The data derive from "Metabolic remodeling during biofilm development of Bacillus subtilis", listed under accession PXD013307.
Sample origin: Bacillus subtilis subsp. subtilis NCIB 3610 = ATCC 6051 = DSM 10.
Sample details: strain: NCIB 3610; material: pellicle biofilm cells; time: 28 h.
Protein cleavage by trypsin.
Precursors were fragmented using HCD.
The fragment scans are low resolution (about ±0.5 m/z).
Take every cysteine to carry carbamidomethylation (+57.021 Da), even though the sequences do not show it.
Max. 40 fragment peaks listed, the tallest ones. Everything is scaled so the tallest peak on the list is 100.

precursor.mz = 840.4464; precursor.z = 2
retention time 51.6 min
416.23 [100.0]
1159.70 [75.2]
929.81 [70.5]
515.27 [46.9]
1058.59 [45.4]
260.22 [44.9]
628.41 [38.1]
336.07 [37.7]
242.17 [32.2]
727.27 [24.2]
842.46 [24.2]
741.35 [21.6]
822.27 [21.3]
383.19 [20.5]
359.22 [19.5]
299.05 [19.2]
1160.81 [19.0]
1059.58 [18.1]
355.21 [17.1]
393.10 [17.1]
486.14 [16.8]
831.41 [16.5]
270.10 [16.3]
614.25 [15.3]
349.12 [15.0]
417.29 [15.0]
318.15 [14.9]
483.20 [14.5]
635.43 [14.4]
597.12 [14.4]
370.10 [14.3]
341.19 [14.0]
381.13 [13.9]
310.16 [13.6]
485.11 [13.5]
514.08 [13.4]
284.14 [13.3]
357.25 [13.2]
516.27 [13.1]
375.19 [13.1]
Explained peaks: 242.17: y2-H2O, 260.22: y2, 318.15: b3-H2O, 336.07: b3, 341.19: y3-H2O, 359.22: y3, 375.19: b4-H2O, 393.10: b4, 416.23: y4, 417.29: y4 M+1, 515.27: y5, 516.27: y5 M+1, 628.41: y6, 635.43: y12-H2O(2+), 741.35: y7, 831.41: parent-H2O(2+), 842.46: y8, 929.81: y9, 1058.59: y10, 1059.58: y10 M+1, 1159.70: y11, 1160.81: y11 M+1
Match: DGYGQTESTLLVGVLK (99%)
PTMs: none; Molecular formula: C74H122N18O26; Matched intensity: 71%; Cleavages seen: 12 of 15; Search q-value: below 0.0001; Species: Bacillus subtilis; Order not shown by the fragments: D1-Y3, L15-K16